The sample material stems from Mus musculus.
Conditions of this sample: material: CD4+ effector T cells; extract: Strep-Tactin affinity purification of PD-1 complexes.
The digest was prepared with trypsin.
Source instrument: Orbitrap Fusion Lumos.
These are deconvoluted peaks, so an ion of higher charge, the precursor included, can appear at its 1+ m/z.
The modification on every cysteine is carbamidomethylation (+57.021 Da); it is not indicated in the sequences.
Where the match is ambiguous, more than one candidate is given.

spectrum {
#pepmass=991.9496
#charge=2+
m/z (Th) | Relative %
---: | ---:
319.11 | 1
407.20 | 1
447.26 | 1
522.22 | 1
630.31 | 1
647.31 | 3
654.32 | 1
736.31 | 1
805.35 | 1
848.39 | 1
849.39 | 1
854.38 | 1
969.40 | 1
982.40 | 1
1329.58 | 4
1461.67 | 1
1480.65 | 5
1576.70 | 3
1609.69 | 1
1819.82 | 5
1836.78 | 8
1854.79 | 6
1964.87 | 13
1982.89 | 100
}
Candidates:
1. YPIEHGIITNWDDMEK with a sodium ion in place of a proton (+21.982 Da) (unlocalised): 40%
Observed mass: 1981.885 Da
Identified fragments: {"407.20": "y3", "522.22": "y4", "805.35": "y13++", "854.38": "b14++", "1461.67": "b12", "1576.70": "b13", "1609.69": "y13", "1819.82": "y15", "1836.78": "b15", "1982.89": "p"}